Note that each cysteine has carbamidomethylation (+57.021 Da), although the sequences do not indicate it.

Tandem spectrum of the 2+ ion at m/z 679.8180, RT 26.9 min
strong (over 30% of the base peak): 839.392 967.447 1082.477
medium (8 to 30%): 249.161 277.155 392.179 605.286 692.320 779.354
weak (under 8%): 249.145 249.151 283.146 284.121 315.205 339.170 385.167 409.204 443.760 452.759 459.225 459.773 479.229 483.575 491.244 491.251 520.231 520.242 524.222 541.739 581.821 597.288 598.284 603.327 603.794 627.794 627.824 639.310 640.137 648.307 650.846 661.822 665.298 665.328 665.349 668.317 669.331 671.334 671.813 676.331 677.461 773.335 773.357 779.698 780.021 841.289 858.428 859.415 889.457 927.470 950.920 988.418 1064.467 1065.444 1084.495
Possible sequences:
  YIDQFSNSGEAK [0.99]
Formula: C59H87N15O22
Mass error: +4.7 ppm
Intensity explained: 62%
Bond coverage: 7 of 11
Organism: Candidatus Lokiarchaeum
Observed mass: 1357.621 Da
What each peak is: 491.244: y5; 605.286: y6; 692.320: y7; 839.392: y8; 967.447: y9; 1082.477: y10; 541.739: y10^2+; 598.284: y11^2+; 277.155: b2; 392.179: b3; 520.242: b4; 1064.467: y10-18; 1065.444: y10-17; 249.161: a2

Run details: Organism(s): Candidatus Lokiarchaeum ossiferum. Recorded for this sample: material: formaldehyde-crosslinked cell lysate; treatment: anti-Lokiactin antibody pull-down; extract: immunoprecipitation, on-bead digest. The enzyme used for digestion was trypsin. Measurements were performed with timsTOF HT as the instrument.